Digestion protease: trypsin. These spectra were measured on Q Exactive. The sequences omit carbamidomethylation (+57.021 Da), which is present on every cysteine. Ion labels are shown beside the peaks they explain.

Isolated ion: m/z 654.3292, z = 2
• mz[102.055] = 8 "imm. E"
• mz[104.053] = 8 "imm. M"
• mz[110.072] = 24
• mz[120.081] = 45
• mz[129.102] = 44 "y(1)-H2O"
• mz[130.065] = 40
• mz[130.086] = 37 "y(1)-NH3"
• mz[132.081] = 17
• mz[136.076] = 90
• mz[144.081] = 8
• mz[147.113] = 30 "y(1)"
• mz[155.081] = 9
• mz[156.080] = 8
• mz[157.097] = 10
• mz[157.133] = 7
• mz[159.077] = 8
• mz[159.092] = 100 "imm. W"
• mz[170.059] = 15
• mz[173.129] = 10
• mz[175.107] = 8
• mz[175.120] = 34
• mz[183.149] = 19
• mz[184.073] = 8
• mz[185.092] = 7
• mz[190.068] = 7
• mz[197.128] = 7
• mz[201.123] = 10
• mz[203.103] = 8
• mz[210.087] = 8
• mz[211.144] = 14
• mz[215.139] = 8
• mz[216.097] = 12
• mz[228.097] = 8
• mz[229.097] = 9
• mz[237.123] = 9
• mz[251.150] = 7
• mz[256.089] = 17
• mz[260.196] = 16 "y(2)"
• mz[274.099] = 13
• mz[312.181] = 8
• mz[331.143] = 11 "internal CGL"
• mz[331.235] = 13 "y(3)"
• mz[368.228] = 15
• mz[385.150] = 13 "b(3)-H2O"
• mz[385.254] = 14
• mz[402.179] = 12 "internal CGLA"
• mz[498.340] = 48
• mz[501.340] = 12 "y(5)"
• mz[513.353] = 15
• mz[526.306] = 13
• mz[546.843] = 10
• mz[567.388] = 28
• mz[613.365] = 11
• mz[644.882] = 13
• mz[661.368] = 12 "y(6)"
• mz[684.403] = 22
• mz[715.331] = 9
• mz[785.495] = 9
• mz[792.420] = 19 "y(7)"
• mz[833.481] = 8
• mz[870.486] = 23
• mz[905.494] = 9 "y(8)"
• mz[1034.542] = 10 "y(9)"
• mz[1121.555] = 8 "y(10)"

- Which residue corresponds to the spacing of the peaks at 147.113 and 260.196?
  Difference 113.083, in line with leucine or isoleucine (L/I) (residue mass 113.084).

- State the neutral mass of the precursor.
  The expression (m/z − 1.00728) × 2 evaluates to 1306.644 Da.

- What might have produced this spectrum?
  WSELMCGLALK (0.99)

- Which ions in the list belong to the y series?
  y1, y2, y3, y5, y6, y7, y8, y9 and y10.

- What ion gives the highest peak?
  mz=159.092; ion=imm. W; description=the immonium ion of tryptophan

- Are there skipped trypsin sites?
  Zero.

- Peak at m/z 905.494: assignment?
  The ion observed at m/z 905.494 is y(8). It represents the last 8 residues (LMCGLALK), charge 1+.